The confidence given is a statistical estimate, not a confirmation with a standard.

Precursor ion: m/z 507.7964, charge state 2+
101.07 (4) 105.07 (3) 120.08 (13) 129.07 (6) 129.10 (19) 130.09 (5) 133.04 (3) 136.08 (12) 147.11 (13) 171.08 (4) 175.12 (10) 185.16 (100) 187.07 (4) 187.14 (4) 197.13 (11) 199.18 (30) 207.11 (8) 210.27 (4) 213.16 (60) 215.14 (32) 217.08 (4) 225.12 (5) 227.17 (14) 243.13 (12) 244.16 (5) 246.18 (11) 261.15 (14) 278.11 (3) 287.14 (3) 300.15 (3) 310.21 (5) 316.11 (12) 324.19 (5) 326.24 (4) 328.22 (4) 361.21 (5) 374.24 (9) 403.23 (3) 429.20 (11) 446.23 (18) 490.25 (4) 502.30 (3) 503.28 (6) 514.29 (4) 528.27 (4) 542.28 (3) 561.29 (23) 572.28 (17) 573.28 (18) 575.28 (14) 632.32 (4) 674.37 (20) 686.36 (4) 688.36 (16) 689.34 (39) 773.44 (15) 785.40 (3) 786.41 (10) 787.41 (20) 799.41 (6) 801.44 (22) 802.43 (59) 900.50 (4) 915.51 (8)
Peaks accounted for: 147.11 (y1 +K) | 261.15 (y2 +N) | 374.24 (y3 +L) | 503.28 (y4 +E) | 632.32 (y5 +E) | 689.34 (y6 +G) | 802.43 (y7 +L) | 915.51 (y8 +L) | 213.16 (b2 +VL) | 326.24 (b3 +L) | 129.10 (y1-H2O) | 130.09 (y1-NH3) | 785.40 (y7-NH3) | 185.16 (a2) | 300.15 (int LGE) | 316.11 (int GEE) | 429.20 (int LGEE)
Candidate peptides:
* VLLGEELNK (prob. 99%)
Monoisotopic mass: 1013.5757 Da
Error: +2.5 ppm
Intensity explained: 45%
Observed mass: 1013.578 Da
Residues whose order the peaks leave open: none

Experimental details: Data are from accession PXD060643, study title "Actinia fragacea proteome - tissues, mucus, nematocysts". The sample comes from Actinia fragacea. Sample details: material: nematocysts; extract: SDT buffer protein extract, trypsin digest. The enzyme used for digestion was trypsin. Instrument = Q Exactive HF.